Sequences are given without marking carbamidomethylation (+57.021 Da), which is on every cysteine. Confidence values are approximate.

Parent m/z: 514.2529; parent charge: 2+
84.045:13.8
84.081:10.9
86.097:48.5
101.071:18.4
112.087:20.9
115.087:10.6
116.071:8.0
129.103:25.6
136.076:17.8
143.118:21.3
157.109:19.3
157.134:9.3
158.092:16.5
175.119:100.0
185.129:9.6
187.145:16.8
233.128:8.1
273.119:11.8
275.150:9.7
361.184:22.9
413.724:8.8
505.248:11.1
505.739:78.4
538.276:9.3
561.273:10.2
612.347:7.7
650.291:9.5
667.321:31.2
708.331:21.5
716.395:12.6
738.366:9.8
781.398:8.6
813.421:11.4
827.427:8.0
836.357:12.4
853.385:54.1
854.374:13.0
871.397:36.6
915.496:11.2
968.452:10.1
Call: RYFAEADR
Match probability: 99%
Other possibilities: none
Modified residues: none | Monoisotopic mass: 1026.4883 Da | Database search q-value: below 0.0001 | Residues the ladder does not order: F3-A4, A6-D7
Ions assigned:
84.045:13.8 = imm. E-H2O
84.081:10.9 = none
86.097:48.5 = none
101.071:18.4 = none
112.087:20.9 = imm. R-NH3
115.087:10.6 = none
116.071:8.0 = none
129.103:25.6 = none
136.076:17.8 = imm. Y
143.118:21.3 = none
157.109:19.3 = y1-H2O
157.134:9.3 = none
158.092:16.5 = y1-NH3
175.119:100.0 = y1
185.129:9.6 = none
187.145:16.8 = none
233.128:8.1 = none
273.119:11.8 = y2-NH3
275.150:9.7 = none
361.184:22.9 = y3
413.724:8.8 = none
505.248:11.1 = precursor-H2O^2
505.739:78.4 = precursor-NH3^2
538.276:9.3 = b4
561.273:10.2 = none
612.347:7.7 = none
650.291:9.5 = b5-NH3
667.321:31.2 = b5
708.331:21.5 = y6
716.395:12.6 = none
738.366:9.8 = none
781.398:8.6 = none
813.421:11.4 = none
827.427:8.0 = none
836.357:12.4 = b7-NH3
853.385:54.1 = b7
854.374:13.0 = y7-NH3
871.397:36.6 = y7
915.496:11.2 = none
968.452:10.1 = none

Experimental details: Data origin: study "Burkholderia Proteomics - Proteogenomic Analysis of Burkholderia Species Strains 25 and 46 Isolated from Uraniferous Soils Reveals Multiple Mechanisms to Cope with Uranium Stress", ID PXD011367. The sample was prepared from Burkholderia sp. H5.7(2011). Sample conditions: strain: SRS-46; genome: SAMN08567954; material: cells; treatment: uranyl nitrate; dose: 1000 µM uranium; time: 1 day; medium: 4 M medium with 0.04% yeast extract. Proteins were proteolysed with trypsin. Acquisition was done on Q Exactive.